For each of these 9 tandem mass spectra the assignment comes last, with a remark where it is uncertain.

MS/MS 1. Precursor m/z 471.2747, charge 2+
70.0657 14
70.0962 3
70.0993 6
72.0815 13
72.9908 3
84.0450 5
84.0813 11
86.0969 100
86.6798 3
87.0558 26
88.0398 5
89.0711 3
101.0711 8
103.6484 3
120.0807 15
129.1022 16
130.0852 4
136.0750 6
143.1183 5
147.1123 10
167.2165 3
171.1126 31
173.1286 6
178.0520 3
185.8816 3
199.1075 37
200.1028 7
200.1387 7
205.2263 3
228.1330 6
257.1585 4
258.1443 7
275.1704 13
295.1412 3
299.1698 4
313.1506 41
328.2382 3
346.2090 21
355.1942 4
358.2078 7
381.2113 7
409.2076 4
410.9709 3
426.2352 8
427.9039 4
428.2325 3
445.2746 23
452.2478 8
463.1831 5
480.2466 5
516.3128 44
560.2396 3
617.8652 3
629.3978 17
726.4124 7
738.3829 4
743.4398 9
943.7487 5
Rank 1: (+27.99)-GLNLAVAQK (0.85) or none of these (0.15)
Modified residues: formylation on the N-terminus
Theoretical neutral mass: 940.5342 Da
From protein: Ankyrin (Fjoh_4067, A5FCJ6)
Neutral mass: 940.535 Da
Labelled peaks: 72.0815 imm(V); 84.0450 imm(Q-NH3); 84.0813 imm(K-NH3); 86.0969 imm(L/I); 87.0558 imm(N); 101.0711 imm(Q); 129.1022 y1-H2O; 130.0852 y1-NH3; 147.1123 y1; 171.1126 a2; 199.1075 b2; 200.1028 int(AQ); 200.1387 int(LN-CO); 228.1330 int(LN); 257.1585 y2-H2O; 258.1443 y2-NH3; 275.1704 y2; 295.1412 b3-H2O; 299.1698 int(NLA); 313.1506 b3; 346.2090 y3; 409.2076 b4-NH3; 426.2352 b4; 445.2746 y4; 480.2466 b5-NH3; 516.3128 y5; 629.3978 y6; 726.4124 y7-NH3; 743.4398 y7

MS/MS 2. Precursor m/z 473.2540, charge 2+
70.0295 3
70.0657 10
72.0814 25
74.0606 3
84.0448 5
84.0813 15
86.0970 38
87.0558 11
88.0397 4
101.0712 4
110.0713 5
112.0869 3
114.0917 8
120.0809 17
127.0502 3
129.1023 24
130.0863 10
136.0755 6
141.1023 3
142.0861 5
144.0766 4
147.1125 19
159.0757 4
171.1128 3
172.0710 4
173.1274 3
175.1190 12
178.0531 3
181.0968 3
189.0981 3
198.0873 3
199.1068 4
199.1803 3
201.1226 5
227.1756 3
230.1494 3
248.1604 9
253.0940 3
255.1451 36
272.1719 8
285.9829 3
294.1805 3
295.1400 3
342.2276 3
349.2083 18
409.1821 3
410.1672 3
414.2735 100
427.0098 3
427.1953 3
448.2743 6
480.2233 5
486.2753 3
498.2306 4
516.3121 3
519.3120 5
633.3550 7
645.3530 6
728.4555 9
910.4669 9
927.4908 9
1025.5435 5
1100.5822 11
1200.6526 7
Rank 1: (+27.99)-LGNNAVTTK (0.85) or none of these (0.15)
Modified residues: formylation on the N-terminus
Theoretical neutral mass: 944.4927 Da
From protein: RagB/SusD domain protein (Fjoh_0404, A5FMX2)
Neutral mass: 944.493 Da
Labelled peaks: 72.0814 imm(V); 74.0606 imm(T); 84.0813 imm(K-NH3); 86.0970 imm(L/I); 87.0558 imm(N); 114.0917 a1; 129.1023 y1-H2O; 130.0863 y1-NH3; 142.0861 b1; 147.1125 y1; 171.1128 a2; 181.0968 b2-H2O; 199.1068 b2; 230.1494 y2-H2O; 248.1604 y2; 295.1400 b3-H2O; 349.2083 y3; 409.1821 b4-H2O; 410.1672 b4-NH3; 427.1953 b4; 448.2743 y4; 480.2233 b5-H2O; 498.2306 b5; 519.3120 y5; 633.3550 y6

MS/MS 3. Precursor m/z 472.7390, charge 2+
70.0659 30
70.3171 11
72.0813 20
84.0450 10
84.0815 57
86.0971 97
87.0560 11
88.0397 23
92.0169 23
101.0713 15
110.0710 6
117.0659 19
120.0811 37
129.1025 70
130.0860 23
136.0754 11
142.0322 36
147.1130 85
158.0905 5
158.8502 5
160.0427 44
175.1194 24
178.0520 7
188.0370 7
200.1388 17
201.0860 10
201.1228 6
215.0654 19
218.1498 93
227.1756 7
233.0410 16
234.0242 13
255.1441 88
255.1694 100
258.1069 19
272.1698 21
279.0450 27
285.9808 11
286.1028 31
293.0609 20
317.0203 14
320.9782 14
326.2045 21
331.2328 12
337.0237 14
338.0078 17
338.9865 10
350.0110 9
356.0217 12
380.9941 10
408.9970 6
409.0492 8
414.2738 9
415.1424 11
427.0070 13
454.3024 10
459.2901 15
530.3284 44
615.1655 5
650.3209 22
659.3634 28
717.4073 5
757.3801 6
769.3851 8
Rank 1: (+27.99)-ADAEALQAK (0.85) or none of these (0.15)
Modified residues: formylation on the N-terminus
Theoretical neutral mass: 943.4611 Da
From protein: Protein involved in gliding motility SprD (SAMN05444388_108159, A0A1M5RII7)
Neutral mass: 943.463 Da
Labelled peaks: 84.0450 imm(E-H2O); 84.0815 imm(K-NH3); 86.0971 imm(L/I); 88.0397 imm(D); 101.0713 imm(Q); 129.1025 y1-H2O; 130.0860 y1-NH3; 147.1130 y1; 200.1388 y2-H2O; 201.1228 y2-NH3; 215.0654 b2; 218.1498 y2; 258.1069 a3; 286.1028 b3; 415.1424 b4; 459.2901 y4; 530.3284 y5; 659.3634 y6

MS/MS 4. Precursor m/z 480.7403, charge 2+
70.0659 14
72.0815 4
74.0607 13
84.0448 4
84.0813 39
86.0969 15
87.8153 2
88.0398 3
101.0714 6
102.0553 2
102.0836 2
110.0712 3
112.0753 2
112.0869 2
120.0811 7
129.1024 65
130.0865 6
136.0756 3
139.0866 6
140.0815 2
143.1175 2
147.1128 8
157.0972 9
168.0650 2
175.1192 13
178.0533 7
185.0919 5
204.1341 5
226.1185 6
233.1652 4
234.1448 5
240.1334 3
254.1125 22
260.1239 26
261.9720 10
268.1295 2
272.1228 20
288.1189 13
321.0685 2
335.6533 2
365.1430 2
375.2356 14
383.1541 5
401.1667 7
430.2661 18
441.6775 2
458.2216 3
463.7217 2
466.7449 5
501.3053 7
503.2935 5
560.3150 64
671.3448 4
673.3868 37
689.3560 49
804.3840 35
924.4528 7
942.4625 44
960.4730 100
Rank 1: (+27.99)-KDEGQSIR (0.80) or K(+27.99)DEGQSIR (0.05)
From protein: Do/DeqQ family serine protease (SAMN05444388_102658, A0A1M5JSQ4)
Neutral mass: 959.466 Da
Labelled peaks for the leading candidate: 84.0448 imm(E-H2O); 84.0813 imm(K-NH3); 86.0969 imm(L/I); 88.0398 imm(D); 101.0714 imm(Q); 102.0553 imm(E); 112.0869 imm(R-NH3); 129.1024 a1; 157.0972 b1; 175.1192 y1; 254.1125 b2-H2O; 272.1228 b2; 375.2356 y3; 383.1541 b3-H2O; 401.1667 b3; 503.2935 y4; 560.3150 y5; 671.3448 y6-H2O; 689.3560 y6; 804.3840 y7; 960.4730 p

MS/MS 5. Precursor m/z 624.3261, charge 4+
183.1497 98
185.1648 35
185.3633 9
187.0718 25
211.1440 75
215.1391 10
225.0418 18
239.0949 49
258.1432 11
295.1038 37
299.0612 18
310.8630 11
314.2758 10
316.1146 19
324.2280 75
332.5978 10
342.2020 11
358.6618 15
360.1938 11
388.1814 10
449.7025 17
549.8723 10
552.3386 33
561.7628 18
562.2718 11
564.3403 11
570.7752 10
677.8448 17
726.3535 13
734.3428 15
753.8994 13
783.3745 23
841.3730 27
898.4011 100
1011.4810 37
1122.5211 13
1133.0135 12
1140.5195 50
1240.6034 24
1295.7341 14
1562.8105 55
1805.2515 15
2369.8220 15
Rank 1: GEELFTGVVPILVELDGDVNGH(+57.02)K (0.30) or GEELFTGVVPILVELDGD(+57.02)VNGHK (0.10) or none of these (0.60)
Neutral mass: 2493.275 Da
Labelled peaks for the leading candidate: 187.0718 b2; 258.1432 int(TGV); 316.1146 b3; 324.2280 int(PIL); 342.2020 int(LVE); 449.7025 y8²⁺; 552.3386 int(PILVE); 561.7628 y10-H2O²⁺; 570.7752 y10²⁺; 726.3535 y6; 734.3428 b7; 783.3745 y7; 898.4011 y8; 1011.4810 y9; 1122.5211 y10-H2O; 1140.5195 y10; 1562.8105 y14

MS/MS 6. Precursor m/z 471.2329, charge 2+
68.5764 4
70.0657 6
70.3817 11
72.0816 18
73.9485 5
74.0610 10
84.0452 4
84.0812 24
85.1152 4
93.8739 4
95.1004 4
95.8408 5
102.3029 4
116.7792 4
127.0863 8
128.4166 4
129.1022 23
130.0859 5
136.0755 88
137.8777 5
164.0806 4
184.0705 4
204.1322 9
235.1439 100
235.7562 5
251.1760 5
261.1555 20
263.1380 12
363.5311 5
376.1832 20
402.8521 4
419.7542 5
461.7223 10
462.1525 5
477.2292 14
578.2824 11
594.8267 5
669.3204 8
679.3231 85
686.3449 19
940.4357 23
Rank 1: YVTTTD(+57.02)GK (0.65) or none of these (0.35)
Neutral mass: 940.451 Da
Labelled peaks: 72.0816 imm(V); 74.0610 imm(T); 84.0812 imm(K-NH3); 129.1022 y1-H2O; 130.0859 y1-NH3; 136.0755 imm(Y); 204.1322 y2; 235.1439 a2; 263.1380 b2; 376.1832 y3; 477.2292 y4; 578.2824 y5; 679.3231 y6

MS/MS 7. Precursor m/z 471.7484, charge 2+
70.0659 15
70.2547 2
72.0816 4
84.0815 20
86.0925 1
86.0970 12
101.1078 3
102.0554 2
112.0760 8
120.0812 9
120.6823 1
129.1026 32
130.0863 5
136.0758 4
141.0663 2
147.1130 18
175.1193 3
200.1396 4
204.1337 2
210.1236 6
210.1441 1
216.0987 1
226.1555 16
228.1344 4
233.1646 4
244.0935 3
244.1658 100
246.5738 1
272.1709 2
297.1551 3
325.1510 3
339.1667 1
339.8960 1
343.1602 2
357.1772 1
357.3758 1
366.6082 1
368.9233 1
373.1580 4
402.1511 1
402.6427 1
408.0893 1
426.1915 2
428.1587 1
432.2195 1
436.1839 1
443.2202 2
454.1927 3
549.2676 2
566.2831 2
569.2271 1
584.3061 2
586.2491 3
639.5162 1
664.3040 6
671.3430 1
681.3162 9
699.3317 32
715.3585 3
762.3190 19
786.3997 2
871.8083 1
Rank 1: (+27.99)-KANELDPK (0.85) or none of these (0.15)
Modified residues: formylation on the N-terminus
Theoretical neutral mass: 941.4818 Da
Neutral mass: 941.482 Da
Labelled peaks: 70.0659 imm(P); 84.0815 imm(K-NH3); 86.0970 imm(L/I); 101.1078 imm(K); 102.0554 imm(E); 129.1026 a1; 130.0863 y1-NH3; 147.1130 y1; 200.1396 a2; 210.1236 b2-H2O; 216.0987 int(NE-CO); 226.1555 y2-H2O; 228.1344 b2; 244.0935 int(NE); 244.1658 y2; 325.1510 b3-NH3; 339.1667 int(NEL-H2O); 357.1772 int(NEL); 454.1927 b4-NH3; 584.3061 b5; 681.3162 b6-H2O; 699.3317 b6; 715.3585 y6; 786.3997 y7

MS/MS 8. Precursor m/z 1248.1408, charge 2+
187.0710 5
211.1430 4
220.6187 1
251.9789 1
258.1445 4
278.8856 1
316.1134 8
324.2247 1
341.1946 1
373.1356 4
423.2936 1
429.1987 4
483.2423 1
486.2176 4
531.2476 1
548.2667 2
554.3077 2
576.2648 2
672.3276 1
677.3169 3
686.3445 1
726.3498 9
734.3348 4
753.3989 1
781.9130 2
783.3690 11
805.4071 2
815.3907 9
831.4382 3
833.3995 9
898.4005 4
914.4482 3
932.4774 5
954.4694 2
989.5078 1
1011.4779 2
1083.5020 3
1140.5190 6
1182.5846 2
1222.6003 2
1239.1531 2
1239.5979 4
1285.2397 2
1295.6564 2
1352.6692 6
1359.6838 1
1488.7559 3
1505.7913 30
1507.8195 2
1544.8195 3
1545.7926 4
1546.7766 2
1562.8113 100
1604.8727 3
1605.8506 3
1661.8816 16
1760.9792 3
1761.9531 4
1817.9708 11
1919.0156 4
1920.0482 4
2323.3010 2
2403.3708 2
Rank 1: none found
Neutral mass: 2494.267 Da

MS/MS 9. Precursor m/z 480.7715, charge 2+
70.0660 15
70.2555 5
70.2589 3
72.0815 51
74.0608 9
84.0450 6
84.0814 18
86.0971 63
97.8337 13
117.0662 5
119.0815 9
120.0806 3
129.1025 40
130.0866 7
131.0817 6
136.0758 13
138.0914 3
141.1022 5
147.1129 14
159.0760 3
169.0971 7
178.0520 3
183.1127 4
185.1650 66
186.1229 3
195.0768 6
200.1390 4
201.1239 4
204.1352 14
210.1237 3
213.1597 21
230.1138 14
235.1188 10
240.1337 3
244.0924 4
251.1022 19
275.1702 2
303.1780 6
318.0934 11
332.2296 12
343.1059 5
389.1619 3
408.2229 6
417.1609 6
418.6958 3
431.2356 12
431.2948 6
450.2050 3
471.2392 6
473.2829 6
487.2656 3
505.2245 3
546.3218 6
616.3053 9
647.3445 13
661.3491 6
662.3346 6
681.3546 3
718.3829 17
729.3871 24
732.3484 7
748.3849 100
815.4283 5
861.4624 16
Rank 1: VLSDDVK(+57.02)K (0.75) or none of these (0.25)
Neutral mass: 959.528 Da
Labelled peaks: 72.0815 imm(V); 84.0814 imm(K-NH3); 86.0971 imm(L/I); 129.1025 y1-H2O; 130.0866 y1-NH3; 147.1129 y1; 183.1127 int(LS-H2O); 185.1650 a2; 201.1239 int(LS); 213.1597 b2; 318.0934 int(SDD); 332.2296 y2; 417.1609 int(SDDV); 431.2356 y7²⁺; 431.2948 y3; 546.3218 y4; 661.3491 y5; 748.3849 y6; 861.4624 y7

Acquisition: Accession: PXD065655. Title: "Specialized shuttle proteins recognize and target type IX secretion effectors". Species: Flavobacterium johnsoniae. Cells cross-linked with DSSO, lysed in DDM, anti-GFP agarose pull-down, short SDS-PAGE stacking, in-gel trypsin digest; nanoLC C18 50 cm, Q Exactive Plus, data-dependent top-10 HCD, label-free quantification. Proteolysis: trypsin. The instrument used was Q Exactive Plus. Note that fragments of known charge are reported as if singly charged.